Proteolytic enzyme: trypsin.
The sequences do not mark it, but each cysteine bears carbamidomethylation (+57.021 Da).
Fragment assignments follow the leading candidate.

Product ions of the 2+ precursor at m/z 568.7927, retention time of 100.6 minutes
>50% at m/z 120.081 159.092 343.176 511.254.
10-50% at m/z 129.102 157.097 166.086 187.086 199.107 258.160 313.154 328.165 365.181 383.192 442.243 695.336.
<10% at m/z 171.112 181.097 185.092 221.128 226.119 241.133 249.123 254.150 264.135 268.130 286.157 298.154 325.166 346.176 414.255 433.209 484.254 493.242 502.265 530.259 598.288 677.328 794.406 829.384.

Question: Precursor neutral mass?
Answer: 1135.571 Da = 2 × (m/z − 1.00728).

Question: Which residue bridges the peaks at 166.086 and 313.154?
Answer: Difference 147.068, in line with phenylalanine (F) (residue mass 147.068).

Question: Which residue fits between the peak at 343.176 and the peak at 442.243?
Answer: The peaks are 99.067 apart, matching valine (V) with residue mass 99.068.

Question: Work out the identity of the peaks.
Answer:
120.08: imm. F
129.10: a2
157.10: b2
159.09: imm. W
166.09: y1
171.11: internal-PT-CO
181.10: internal-PT-H2O
185.09: internal-PS
199.11: internal-PT
221.13: internal-TF-CO
249.12: internal-TF
313.15: y2
325.17: b3-H2O
328.17: internal-PTF-H2O
343.18: b3
346.18: internal-PTF
383.19: internal-PSPT
433.21: internal-SPTF
442.24: b4
493.24: y4-H2O
511.25: y4
530.26: internal-PSPTF
598.29: y5
677.33: y6-H2O
695.34: y6
794.41: y7

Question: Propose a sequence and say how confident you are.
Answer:
1) GVWVPSPTFF: 99%

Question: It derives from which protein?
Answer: Aldolase (SMACR_07611, A0A8S9A0F1), residues 10 to 19.

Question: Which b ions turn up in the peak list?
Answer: b2, b3 and b4.

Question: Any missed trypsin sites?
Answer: It has none.

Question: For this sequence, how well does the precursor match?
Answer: Error +0.5 ppm vs. calculated m/z 568.7924.